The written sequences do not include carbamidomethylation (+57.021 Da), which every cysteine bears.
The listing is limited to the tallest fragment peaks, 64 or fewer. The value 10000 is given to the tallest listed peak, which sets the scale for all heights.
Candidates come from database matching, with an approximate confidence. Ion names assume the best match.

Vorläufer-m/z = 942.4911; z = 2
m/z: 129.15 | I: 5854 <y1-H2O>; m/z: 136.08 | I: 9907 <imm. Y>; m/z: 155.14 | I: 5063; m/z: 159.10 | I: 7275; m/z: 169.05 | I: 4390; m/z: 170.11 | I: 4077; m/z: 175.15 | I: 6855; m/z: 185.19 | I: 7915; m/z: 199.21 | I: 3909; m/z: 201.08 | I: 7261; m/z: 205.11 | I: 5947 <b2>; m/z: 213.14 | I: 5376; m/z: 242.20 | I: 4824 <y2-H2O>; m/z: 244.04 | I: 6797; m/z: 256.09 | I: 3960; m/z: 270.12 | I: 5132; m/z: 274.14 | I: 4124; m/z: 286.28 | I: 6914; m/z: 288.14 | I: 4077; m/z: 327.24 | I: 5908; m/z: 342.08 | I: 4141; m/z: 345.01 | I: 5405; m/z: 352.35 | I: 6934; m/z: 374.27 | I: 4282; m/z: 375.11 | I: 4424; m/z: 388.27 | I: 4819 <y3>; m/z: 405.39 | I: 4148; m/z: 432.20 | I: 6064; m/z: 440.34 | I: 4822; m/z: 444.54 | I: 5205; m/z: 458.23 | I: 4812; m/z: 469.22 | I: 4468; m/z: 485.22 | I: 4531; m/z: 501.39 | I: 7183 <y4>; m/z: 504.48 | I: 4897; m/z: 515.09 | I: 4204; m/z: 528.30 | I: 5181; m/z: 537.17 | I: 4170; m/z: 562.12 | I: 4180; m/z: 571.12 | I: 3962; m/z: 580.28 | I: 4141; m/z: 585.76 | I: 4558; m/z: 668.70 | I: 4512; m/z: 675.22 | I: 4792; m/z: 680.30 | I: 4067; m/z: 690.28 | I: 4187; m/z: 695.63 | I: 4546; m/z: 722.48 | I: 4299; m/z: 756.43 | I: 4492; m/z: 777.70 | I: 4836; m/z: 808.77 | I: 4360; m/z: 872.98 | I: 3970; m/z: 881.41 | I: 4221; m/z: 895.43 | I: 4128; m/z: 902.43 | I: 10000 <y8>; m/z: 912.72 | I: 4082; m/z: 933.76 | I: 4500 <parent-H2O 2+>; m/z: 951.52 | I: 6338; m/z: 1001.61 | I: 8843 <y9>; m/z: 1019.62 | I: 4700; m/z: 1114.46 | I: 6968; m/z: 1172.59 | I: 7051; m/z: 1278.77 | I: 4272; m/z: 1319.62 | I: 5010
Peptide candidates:
1) FGVTSDYLVNATDIQIK 0.90
PTMs: none
Elemental formula: C85H134N20O28
Calculated mass: 1882.9676 Da
Bonds covered: 5 of 16
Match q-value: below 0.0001
Protein match: Ferredoxin-dependent glutamate synthase 1 (MSMEG_3225, A0QXA1)
Residues: 943-959
Organism: Mycolicibacterium smegmatis
Observed mass: 1882.968 Da

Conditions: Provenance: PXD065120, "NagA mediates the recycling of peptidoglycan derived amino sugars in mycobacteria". Sample organism: Mycolicibacterium smegmatis. Sample details: material: whole cells; medium: Middlebrook 7H9; time: mid-exponential phase (OD600 0.8); genotype: wild type. Digestion of the proteins employed trypsin. Measurements were performed with Orbitrap Fusion as the instrument. Fragment m/z values are accurate only to about 0.5.